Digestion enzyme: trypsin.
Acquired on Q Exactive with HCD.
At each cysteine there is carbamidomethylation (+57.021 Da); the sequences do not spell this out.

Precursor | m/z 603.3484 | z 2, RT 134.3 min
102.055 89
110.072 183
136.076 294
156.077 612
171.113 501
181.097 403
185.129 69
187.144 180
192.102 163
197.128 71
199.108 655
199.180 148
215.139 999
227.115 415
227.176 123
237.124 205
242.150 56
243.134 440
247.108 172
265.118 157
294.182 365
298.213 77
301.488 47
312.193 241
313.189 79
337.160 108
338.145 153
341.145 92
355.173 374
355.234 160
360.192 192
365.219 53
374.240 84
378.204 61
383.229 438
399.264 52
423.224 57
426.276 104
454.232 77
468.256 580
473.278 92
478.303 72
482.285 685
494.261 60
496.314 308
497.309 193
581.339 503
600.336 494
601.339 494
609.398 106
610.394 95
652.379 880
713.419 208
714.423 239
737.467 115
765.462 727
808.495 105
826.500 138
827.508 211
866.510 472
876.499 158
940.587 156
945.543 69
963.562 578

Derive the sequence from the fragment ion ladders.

The 2+ precursor ion, m/z 603.3484, has neutral mass 1204.682 Da.

y series, read from the C-terminus, beginning at water plus a proton (19.018):
y1 156.077: +137.059 = H
y2 227.115: +71.038 = A
y3 355.173: +128.058 = Q
y4 468.256: +113.083 = L/I
y5 581.339: +113.083 = L/I
y6 652.379: +71.040 = A
y7 765.462: +113.083 = L/I
y8 866.510: +101.048 = T
y9 963.562: +97.052 = P
What is left from the last y ion to MH+: 242.13 = possibly E + L/I, or K + N

What the steps support is [242.13]PTLALLQAH; they leave the rest open. Read L as L or I.

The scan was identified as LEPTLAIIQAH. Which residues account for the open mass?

242.13 Da is LE, whose residues add up to 242.127.
Calculated mass 1204.682 Da; observed 1204.682 Da.

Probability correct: 0.99
Peak identities: 102.055 [imm. E]; 110.072 [imm. H]; 156.077 [y1]; 171.113 [int. PT-CO]; 181.097 [int. PT-H2O]; 185.129 [int. LA]; 199.108 [int. PT]; 199.180 [int. II-CO]; 215.139 [a2]; 227.115 [y2]; 227.176 [int. II]; 242.150 [int. IQ]; 243.134 [b2]; 298.213 [int. LAI]; 312.193 [a3]; 313.189 [int. IQA]; 337.160 [y3-H2O]; 338.145 [y3-NH3]; 355.173 [y3]; 355.234 [int. IIQ]; 383.229 [int. PTLA]; 399.264 [int. TLAI]; 423.224 [b4-H2O]; 468.256 [y4]; 473.278 [y9-H2O^2]; 482.285 [y9^2]; 496.314 [int. PTLAI]; 581.339 [y5]; 609.398 [int. PTLAII]; 652.379 [y6]; 765.462 [y7]; 866.510 [y8]; 963.562 [y9]